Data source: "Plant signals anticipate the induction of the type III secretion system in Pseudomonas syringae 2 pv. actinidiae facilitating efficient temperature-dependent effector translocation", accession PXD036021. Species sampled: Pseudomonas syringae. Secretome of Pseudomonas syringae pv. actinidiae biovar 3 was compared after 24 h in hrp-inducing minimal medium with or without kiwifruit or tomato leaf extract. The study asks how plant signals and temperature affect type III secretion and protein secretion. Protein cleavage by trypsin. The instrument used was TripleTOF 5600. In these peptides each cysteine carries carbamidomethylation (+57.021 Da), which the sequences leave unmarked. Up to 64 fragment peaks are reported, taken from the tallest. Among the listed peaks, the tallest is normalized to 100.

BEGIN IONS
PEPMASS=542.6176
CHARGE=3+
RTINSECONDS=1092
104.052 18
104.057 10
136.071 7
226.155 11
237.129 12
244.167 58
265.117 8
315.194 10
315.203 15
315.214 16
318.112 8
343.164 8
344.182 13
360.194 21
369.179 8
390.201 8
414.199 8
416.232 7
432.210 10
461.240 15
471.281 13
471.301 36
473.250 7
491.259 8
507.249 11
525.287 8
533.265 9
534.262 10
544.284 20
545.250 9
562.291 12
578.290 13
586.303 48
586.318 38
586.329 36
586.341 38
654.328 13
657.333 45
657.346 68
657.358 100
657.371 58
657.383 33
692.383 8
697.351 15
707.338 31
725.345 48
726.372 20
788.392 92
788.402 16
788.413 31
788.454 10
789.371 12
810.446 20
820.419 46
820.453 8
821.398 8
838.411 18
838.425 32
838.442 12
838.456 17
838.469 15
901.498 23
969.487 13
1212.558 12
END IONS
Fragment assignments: 244.167 = y2 | 315.203 = y3 | 471.301 = y5 | 586.318 = y6 | 657.358 = y7 | 788.402 = y8 | 901.498 = y9 | 265.117 = b2 | 507.249 = b4 | 725.345 = b6 | 838.442 = b7 | 969.487 = b8 | 1212.558 = b11 | 226.155 = y2-H2O | 360.194 = b3-H2O | 707.338 = b6-H2O | 820.419 = b7-H2O | 810.446 = a7 | 318.112 = int. MAD | 343.164 = int. ADGV | 344.182 = int. TLE | 390.201 = int. LEF | 461.240 = int. LEFA | 104.052 = Imm-M
Sequence: YTLEFALMADGVAPK - confident
Error: +8.5 ppm
Measured neutral mass: 1624.831 Da
Order not shown by the fragments: Y1-T2, L3-E4, F5-A6, P14-K15